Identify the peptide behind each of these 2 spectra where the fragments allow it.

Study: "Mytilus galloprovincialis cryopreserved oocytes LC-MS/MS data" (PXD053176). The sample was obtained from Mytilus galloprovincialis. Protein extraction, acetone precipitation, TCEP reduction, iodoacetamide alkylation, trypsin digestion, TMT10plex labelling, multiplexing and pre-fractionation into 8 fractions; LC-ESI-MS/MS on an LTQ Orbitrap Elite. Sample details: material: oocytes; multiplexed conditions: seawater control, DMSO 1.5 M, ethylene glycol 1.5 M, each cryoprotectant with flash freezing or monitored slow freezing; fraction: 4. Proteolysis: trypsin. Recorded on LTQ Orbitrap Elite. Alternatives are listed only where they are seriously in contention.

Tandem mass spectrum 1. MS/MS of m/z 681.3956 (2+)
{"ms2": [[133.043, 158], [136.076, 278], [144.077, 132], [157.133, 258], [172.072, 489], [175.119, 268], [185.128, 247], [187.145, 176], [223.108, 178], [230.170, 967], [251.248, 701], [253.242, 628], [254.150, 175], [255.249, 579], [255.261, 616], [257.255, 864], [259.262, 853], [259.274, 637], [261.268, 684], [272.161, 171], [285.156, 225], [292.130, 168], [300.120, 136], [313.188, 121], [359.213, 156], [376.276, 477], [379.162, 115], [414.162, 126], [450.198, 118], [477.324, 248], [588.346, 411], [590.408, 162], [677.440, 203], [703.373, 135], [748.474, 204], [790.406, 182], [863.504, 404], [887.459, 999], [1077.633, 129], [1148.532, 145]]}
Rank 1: NGITIDASITK[TMT6plex] (50%) / NGITIDASLTK[TMT6plex] (50%)
The I/L forms fit the peaks equally well.
Fragment ions, assuming the first: a2 = 144.077, b2 = 172.072, intact tag = 230.170, b3 = 285.156, y1 = 376.276, y2 = 477.324, y3 = 590.408, y4 = 677.440, y5 = 748.474, y6 = 863.504, y8 = 1077.633

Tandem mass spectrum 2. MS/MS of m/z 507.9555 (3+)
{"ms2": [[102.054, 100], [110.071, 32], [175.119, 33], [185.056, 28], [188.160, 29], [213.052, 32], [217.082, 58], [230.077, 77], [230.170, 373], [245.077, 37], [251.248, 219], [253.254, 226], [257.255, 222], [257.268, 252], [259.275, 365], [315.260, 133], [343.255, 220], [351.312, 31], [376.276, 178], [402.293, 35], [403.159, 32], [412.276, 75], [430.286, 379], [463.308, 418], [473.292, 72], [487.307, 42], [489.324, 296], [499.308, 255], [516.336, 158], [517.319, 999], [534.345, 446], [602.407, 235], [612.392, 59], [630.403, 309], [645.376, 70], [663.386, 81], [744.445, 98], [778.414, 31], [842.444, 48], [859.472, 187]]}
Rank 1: [TMT6plex]-LSSINDEASK[TMT6plex] (75%)
Fragment ions: imm(E) = 102.054, DE-CO internal = 217.082, ND internal = 230.077, intact tag = 230.170, DE internal = 245.077, a1 = 315.260, b1 = 343.255, y1 = 376.276, a2 = 402.293, b2-H2O = 412.276, b2 = 430.286, y2 = 463.308, a3 = 489.324, b3-H2O = 499.308, y3-H2O = 516.336, b3 = 517.319, y3 = 534.345, a4 = 602.407, b4-H2O = 612.392, b4 = 630.403, y4-H2O = 645.376, y4 = 663.386, b5 = 744.445, y5 = 778.414, b6-NH3 = 842.444, b6 = 859.472